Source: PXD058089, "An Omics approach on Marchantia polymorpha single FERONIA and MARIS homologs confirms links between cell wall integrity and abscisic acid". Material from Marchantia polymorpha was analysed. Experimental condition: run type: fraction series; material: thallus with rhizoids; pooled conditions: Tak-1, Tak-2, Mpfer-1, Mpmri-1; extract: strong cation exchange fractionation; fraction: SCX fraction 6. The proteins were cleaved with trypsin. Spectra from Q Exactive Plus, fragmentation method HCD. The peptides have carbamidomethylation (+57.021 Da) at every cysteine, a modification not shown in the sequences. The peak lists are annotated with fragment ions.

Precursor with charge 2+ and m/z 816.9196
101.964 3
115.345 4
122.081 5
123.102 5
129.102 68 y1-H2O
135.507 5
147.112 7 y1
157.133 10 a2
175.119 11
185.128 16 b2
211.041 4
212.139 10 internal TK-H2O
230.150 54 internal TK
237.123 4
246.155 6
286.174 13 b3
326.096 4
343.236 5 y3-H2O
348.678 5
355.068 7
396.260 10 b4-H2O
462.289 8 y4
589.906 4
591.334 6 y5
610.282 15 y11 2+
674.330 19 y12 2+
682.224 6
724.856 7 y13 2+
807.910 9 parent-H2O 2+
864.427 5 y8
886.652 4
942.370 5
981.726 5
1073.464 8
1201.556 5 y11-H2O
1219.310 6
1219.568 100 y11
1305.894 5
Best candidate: ALTKPEESADETTIK
Estimated probability: 0.99
Runners-up: n/a
Molecular formula: C69H117N17O28 | Intensity explained: 78% | From protein: 1-phosphatidylinositol-3-phosphate 5-kinase (AXG93_4324s1170, A0A176VZV8) | Location: 1474-1488 | Residues the ladder does not order: A1-L2, P5-E7, S8-D10, T12-I14